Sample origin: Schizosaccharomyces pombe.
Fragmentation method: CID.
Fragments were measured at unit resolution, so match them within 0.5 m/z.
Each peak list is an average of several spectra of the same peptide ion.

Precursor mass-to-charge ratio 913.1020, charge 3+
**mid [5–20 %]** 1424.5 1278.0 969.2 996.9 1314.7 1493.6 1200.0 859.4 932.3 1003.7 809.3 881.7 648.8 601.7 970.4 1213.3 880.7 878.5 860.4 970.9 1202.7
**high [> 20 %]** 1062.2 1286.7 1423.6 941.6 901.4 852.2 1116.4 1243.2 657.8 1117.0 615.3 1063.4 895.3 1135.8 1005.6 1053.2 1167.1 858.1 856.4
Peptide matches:
1) EFGATPEKPEEVPLDELGAIM(ox)QSSF (confident, 99%)
Modified residues: oxidation on M21; Calculated monoisotopic mass: 2736.2840 Da; Matched intensity: 60%; Protein match: Fatty acid synthase subunit alpha (fas2, Q10289); Residues whose order the peaks leave open: E1-G3, P6-E7, K8-V12, P13-L17, G18-A19
Peaks accounted for:
mz,ion
615.3,y5
648.8,b12-H2O(2+)
657.8,b12(2+)
856.4,y8
941.6,b17(2+)
1003.7,y18(2+)
1005.6,b19(2+)
1053.2,b20-H2O(2+)
1062.2,b20(2+)
1116.4,y20(2+)
1135.8,b21(2+)
1167.1,y21(2+)
1200.0,b22(2+)
1202.7,y22(2+)
1243.2,b23(2+)
1286.7,b24(2+)
1314.7,b12
1423.6,y13
1424.5,y13 M+1